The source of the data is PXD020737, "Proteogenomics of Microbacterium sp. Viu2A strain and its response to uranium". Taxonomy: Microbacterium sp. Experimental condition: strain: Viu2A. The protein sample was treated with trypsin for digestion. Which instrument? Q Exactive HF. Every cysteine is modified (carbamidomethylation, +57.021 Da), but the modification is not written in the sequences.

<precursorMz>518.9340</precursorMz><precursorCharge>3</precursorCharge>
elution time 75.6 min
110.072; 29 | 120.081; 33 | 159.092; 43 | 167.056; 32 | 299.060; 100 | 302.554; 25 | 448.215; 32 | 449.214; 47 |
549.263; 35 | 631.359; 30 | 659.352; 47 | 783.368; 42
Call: HPDVPLISFTGESR (confidence 90%)
Mods: none | Precursor mass error: -2.3 ppm | Intensity explained: 60% | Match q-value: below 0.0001 | Protein: 5-carboxymethyl-2-hydroxymuconate semialdehyde dehydrogenase (hpaE, A0AAJ6ASF2) | Location: 227-240
Assignments: {"imm H": 110.072, "imm F": 120.081, "y4": 448.215, "b4": 449.214, "y5": 549.263, "a6": 631.359, "b6": 659.352, "y7": 783.368}